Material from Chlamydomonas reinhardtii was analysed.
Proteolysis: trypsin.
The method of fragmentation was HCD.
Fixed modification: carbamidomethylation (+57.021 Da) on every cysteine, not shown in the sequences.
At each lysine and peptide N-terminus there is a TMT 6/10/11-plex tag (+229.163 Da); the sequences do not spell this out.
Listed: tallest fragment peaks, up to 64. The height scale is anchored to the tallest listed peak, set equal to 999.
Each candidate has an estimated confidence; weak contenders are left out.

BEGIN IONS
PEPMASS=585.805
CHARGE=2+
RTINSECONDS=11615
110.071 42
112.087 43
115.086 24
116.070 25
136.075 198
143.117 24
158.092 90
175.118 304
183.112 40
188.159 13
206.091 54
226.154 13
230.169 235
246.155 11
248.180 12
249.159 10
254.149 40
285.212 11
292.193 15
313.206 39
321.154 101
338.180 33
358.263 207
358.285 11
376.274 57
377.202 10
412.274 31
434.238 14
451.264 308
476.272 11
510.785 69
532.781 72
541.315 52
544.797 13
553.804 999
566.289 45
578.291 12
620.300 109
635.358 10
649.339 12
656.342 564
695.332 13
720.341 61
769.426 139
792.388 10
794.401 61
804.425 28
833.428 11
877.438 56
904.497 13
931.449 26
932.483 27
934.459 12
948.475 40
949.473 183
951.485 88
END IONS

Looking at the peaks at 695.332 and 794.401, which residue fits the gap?
The spacing of 99.069 matches valine (V), whose residue mass is 99.068.

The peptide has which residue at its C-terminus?
Arginine, i.e. R.

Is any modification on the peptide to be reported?
Yes, it carries oxidation on M1.

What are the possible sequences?
- M(+15.99)VEDIYR [near certain, 99%]

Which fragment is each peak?
| m/z | ion |
|---|---|
| 112.087 | R-17 immonium |
| 136.075 | Y immonium |
| 158.092 | y1-17 |
| 175.118 | y1 |
| 230.169 | intact tag |
| 321.154 | y2-17 |
| 338.180 | y2 |
| 377.202 | b1 |
| 412.274 | b2-64 |
| 434.238 | y3-17 |
| 451.264 | y3 |
| 476.272 | b2 |
| 541.315 | b3-64 |
| 553.804 | p-64(2+) |
| 566.289 | y4 |
| 656.342 | b4-64 |
| 695.332 | y5 |
| 720.341 | b4 |
| 769.426 | b5-64 |
| 794.401 | y6 |
| 833.428 | b5 |
| 932.483 | b6-64 |

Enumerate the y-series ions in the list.
y1, y2, y3, y4, y5 and y6.